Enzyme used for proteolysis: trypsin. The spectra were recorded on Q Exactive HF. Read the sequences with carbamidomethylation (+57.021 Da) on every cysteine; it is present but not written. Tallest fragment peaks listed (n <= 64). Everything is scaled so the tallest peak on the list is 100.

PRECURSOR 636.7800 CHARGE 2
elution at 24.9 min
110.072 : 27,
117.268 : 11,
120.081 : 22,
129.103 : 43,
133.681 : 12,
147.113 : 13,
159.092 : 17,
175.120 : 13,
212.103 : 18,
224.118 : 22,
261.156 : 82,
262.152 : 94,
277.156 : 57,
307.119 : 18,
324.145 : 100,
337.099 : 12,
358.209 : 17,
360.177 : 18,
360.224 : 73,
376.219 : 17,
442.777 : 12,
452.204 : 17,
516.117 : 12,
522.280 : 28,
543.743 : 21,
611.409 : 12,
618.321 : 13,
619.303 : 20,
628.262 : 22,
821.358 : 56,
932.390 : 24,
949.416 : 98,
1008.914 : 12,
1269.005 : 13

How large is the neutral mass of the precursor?
Mass (neutral) 1271.545 Da, computed as (m/z − 1.00728) × 2.

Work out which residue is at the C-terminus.
Arginine, i.e. R.

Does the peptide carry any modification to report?
No, none.

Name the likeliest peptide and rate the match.
WHQGLNCDSR (confidence 99%)

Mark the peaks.
imm. H 110.07
imm. W 159.09
y1 175.12
y2 262.15
b2 324.15
b3 452.20
y9^2 543.74
p-NH3^2 628.26
y7 821.36
y8-NH3 932.39
y8 949.42

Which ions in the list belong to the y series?
y1, y2, y7, y8 and y9.

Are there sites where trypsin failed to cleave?
It has none.

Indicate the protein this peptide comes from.
Arylsulfatase F (ARSF, P54793), residues 138 to 147.

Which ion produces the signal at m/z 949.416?
It is y8 at m/z 949.416: the last 8 residues (QGLNCDSR), charge 1+.